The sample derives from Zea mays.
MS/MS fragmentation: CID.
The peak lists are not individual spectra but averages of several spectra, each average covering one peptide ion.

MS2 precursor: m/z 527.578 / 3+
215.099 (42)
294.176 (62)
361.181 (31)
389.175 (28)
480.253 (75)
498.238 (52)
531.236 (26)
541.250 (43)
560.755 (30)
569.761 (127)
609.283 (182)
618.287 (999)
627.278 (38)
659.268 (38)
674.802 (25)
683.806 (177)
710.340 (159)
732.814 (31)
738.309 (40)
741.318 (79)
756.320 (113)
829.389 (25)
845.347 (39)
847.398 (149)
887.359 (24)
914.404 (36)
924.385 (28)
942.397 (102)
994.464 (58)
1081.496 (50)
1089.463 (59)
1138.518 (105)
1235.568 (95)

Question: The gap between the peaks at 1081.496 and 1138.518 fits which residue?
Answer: The match is glycine (G): gap 57.022, residue mass 57.021.

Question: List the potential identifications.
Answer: VDMPGSFHTEWFK
ID confidence: high
Could also be: n/a

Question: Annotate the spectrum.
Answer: 215.10: b2+; 294.18: y2+; 389.18: int(PGSF); 480.25: y3+; 541.25: y8++; 560.76: y9-H2O++; 569.76: y9++; 618.29: y10++; 627.28: int(PGSFHT); 674.80: y11-H2O++; 683.81: y11++; 710.34: y5+; 741.32: y12++; 829.39: y6-H2O+; 847.40: y6+; 994.46: y7+; 1081.50: y8+; 1138.52: y9+; 1235.57: y10+

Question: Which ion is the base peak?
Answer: m/z 618.287 is labelled y10++, which refers to the last 10 residues (PGSFHTEWFK), charge 2+.

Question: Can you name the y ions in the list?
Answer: y2, y3, y5, y6, y7, y8, y9, y10, y11 and y12.

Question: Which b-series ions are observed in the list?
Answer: b2.

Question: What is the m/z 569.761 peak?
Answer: The identity of the m/z 569.761 peak is y9++: the last 9 residues (GSFHTEWFK), charge 2+.